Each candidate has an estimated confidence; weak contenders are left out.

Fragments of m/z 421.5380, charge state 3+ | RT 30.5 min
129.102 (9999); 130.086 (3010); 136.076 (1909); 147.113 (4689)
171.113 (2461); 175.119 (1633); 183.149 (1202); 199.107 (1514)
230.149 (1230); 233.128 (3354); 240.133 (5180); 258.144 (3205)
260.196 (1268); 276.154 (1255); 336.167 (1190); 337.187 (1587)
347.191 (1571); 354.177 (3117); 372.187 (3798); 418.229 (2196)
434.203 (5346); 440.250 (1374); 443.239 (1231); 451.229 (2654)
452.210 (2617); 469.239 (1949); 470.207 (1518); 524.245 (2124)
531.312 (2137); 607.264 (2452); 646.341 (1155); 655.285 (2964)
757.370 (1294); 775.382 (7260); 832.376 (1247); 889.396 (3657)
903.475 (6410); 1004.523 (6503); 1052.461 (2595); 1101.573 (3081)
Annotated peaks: 129.102: y1-H2O, 775.382: b7-H2O, 147.113: y1, 889.396: y7, 130.086: y1-NH3, 1052.461: y8, 607.264: y4, 136.076: imm. Y, 470.207: y3, 832.376: y6, 183.149: a2
Best candidate: LPYGPQHC(cam)YK, probability 99%
Error: +0.6 ppm | Backbone bonds with an ion: 6 of 9 | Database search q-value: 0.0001 | Source protein: DUF3421 domain-containing protein (G4V7P2) | Location: 78-87 | Organism: Schistosoma mansoni | Residues the ladder does not order: L1-P2, P5-Q6, C8-Y9
Probably co-isolated: EKNPLPTKEDIAAEK/4 at m/z 421.48, with 258.144: b2, 276.154: y2, 347.191: y3, 372.187: b3, 418.229: y4, 469.239: b4, 531.312: y5, 646.341: y6, 903.475: y8, 1004.523: y9, 1101.573: y10

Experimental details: The sample material stems from Schistosoma mansoni. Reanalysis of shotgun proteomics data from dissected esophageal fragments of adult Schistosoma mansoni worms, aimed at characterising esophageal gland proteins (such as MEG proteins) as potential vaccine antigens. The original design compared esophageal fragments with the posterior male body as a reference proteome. Experimental condition: material: esophageal fragment of adult worm; time: adult, 45 days after mouse infection. Digestion: trypsin. The spectra were recorded on Q Exactive HF.